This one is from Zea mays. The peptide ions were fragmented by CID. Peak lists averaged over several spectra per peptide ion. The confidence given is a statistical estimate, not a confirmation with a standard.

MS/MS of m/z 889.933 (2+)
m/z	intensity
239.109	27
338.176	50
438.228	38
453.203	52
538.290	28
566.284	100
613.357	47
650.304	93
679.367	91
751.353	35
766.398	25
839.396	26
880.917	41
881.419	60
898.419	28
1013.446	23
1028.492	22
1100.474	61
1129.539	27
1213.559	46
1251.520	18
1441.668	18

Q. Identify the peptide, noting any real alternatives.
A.
1. THVDILSDFTPDFGSK - confident

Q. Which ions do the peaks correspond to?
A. 566.284 is b5, 650.304 is y6, 679.367 is b6, 1100.474 is y10, 881.419 is b8, 453.203 is b4, 338.176 is b3, 1213.559 is y11, 880.917 is parent-H2O^2, 438.228 is y4, 751.353 is y7, 538.290 is a5, 898.419 is y8, 239.109 is b2, 1129.539 is b10, 839.396 is y15^2, 766.398 is b7, 1013.446 is y9, 1028.492 is b9, 1441.668 is y13

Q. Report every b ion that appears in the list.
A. b2, b3, b4, b5, b6, b7, b8, b9 and b10.

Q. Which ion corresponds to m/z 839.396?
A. m/z 839.396 is assigned as y15^2, that is, the last 15 residues (HVDILSDFTPDFGSK), charge 2+.

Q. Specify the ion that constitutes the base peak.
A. Assignment for m/z 566.284: b5, i.e. the first 5 residues (THVDI), charge 1+.

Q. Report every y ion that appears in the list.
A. y4, y6, y7, y8, y9, y10, y11, y13 and y15.